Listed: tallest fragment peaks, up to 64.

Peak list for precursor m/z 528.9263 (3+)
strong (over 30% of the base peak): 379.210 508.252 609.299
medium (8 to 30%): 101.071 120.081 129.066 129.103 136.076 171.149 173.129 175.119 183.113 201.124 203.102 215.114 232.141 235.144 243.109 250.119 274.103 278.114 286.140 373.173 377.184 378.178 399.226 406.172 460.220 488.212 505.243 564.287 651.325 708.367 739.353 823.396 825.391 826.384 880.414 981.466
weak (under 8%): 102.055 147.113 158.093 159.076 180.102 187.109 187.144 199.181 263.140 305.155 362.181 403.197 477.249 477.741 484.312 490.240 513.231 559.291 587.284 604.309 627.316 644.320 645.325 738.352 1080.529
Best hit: GANYVVTGDVTEFGR
P(correct): 99%
Backbone bonds with an ion: 13 of 14 | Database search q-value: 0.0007 | Taxon: Burkholderia thailandensis | Stretches of unproven order: G1-A2
Annotation:
- a(2)+, 101.071
- imm(E), 102.055
- imm(F), 120.081
- b(2)+, 129.066
- imm(Y), 136.076
- y(1)-NH3+, 158.093
- int. TG, 159.076
- int. VT-CO, 173.129
- y(1)+, 175.119
- int. VT-H2O, 183.113
- int. VT, 201.124
- a(3)+, 215.114
- y(2)+, 232.141
- int. YV-CO, 235.144
- b(3)+, 243.109
- int. NY-CO, 250.119
- int. YV, 263.140
- int. TGD, 274.103
- int. NY, 278.114
- y(5)++, 305.155
- y(3)-NH3+, 362.181
- int. VTGD, 373.173
- int. NYV, 377.184
- a(4)+, 378.178
- y(3)+, 379.210
- y(7)-H2O++, 403.197
- b(4)+, 406.172
- a(5)+, 477.249
- b(5)-NH3+, 488.212
- y(4)-H2O+, 490.240
- b(5)+, 505.243
- y(4)+, 508.252
- b(6)-NH3+, 587.284
- b(6)+, 604.309
- y(5)+, 609.299
- y(6)+, 708.367
- y(7)+, 823.396
- y(8)+, 880.414
- y(9)+, 981.466
- y(10)+, 1080.529

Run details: The study's record names Homo sapiens and Burkholderia thailandensis. Experimental condition: extract: total lysate (input); fraction: gel band 9. Enzymatic digestion was performed using trypsin. Tandem mass spectra were obtained on Q Exactive.